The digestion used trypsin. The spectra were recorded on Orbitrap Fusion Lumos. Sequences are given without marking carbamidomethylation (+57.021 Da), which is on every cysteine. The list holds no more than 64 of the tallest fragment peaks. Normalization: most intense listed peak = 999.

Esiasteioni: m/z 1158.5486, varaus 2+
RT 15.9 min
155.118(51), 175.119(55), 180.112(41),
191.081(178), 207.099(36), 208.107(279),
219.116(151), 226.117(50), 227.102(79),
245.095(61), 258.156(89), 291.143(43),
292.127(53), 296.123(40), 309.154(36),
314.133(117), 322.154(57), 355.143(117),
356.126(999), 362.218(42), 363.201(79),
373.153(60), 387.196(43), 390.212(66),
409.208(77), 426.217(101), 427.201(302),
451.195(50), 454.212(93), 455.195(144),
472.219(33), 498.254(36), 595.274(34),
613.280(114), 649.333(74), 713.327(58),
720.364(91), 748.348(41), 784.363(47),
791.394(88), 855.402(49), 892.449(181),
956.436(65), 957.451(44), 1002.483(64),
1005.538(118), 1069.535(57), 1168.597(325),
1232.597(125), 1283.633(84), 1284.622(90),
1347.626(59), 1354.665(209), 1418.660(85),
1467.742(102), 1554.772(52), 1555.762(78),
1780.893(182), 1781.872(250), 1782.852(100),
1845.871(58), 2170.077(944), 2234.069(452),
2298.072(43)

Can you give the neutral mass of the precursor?
The neutral mass is 2315.083 Da, from (m/z − 1.00728) × 2.

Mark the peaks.
ion	m/z
y1	175.119
b2-H2O	208.107
b2	226.117
y2-CH4SO	258.156
internal-PES-H2O	296.123
b3-CH4SO	309.154
internal-PES	314.133
y2	322.154
b3-H2O	355.143
b3-NH3	356.126
b3	373.153
y3-CH4SO	387.196
y3	451.195
b4-H2O	454.212
b4-NH3	455.195
b4	472.219
internal-PESLA	498.254
internal-PESLAD	613.280
y5-CH4SO	649.333
y5	713.327
y6-CH4SO	720.364
y6	784.363
y7	855.402
y8-CH4SO	892.449
y9-CH4SO	1005.538
y9	1069.535
y10-CH4SO	1168.597
y10	1232.597
y11-CH4SO	1283.633
y11	1347.626
y12-CH4SO	1354.665
y12	1418.660
y13-CH4SO	1467.742
y14-CH4SO	1554.772

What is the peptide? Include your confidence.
{"QPM(ox)VPESLADYITAAYVEM(ox)R": 0.99}

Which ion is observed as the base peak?
The signal at m/z 356.126 is annotated b3-NH3: the first 3 residues (QPM), charge 1+ after loss of ammonia.

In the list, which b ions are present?
b2, b3 and b4.

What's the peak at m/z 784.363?
Ion y6 is the peak at m/z 784.363: the last 6 residues (AYVEMR), charge 1+.

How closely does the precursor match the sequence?
The deviation from the calculated m/z of 1158.5480 is +0.6 ppm.